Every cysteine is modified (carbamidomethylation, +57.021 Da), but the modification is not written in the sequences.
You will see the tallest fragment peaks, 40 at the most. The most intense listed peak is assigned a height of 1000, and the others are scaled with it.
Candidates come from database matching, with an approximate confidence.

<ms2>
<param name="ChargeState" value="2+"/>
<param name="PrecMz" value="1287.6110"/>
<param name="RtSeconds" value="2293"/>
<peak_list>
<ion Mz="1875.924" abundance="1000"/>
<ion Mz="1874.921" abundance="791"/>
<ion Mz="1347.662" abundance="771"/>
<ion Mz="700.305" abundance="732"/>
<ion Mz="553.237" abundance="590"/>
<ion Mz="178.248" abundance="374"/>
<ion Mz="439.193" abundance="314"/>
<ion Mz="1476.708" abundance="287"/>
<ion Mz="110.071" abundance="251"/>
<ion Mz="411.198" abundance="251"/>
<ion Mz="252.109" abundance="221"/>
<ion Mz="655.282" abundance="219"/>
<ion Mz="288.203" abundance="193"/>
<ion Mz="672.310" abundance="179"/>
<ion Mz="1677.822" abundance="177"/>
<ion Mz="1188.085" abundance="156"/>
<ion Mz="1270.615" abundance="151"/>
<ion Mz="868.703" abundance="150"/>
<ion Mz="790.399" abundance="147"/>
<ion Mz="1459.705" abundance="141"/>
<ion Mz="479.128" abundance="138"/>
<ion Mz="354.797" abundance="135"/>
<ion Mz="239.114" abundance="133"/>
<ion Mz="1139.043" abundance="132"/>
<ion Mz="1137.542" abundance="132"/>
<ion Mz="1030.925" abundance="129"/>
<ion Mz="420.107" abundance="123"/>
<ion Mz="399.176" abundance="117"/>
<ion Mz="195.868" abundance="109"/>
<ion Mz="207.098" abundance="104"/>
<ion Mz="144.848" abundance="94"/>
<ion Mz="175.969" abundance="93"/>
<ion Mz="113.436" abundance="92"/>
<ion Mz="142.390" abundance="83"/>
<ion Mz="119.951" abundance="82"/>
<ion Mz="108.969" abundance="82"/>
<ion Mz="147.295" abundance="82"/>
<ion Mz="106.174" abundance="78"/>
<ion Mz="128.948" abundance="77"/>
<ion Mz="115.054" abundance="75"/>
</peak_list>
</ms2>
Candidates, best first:
1. AETHNFPTTVEPFNGAATGTGGEIR | highly likely
Modifications: none; Monoisotopic mass: 2573.2146 Da; Precursor error: -2.8 ppm; Explained intensity: 65%; Cleavages seen: 7 of 24; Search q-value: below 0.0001; Protein match: Phosphoribosylformylglycinamidine synthase (purL, A0A2G8IAN7); Position in protein: 246-270; Organism: Prevotella intermedia; Measured neutral mass: 2573.207 Da; Residues the ladder does not order: A1-H4, P7-V10, P12-A17, T18-E23, I24-R25
Marked peaks:
m/z 110.071: imm H
m/z 239.114: internal-TH
m/z 252.109: internal-HN
m/z 288.203: y(2)
m/z 399.176: internal-HNF
m/z 411.198: a(4)
m/z 439.193: b(4)
m/z 553.237: b(5)
m/z 672.310: a(6)
m/z 700.305: b(6)
m/z 790.399: y(8)
m/z 1347.662: y(14)
m/z 1476.708: y(15)
m/z 1874.921: y(19)
m/z 1875.924: y(19) M+1

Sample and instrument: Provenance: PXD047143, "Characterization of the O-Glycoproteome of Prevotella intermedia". Sample species: Prevotella intermedia ATCC 25611 = DSM 20706. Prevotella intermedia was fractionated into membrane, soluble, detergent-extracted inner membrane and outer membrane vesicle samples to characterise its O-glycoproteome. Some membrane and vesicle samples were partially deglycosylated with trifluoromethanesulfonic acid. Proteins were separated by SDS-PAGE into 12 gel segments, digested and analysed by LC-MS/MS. Enzyme used for proteolysis: trypsin. Instrument for these spectra: Orbitrap Fusion Lumos.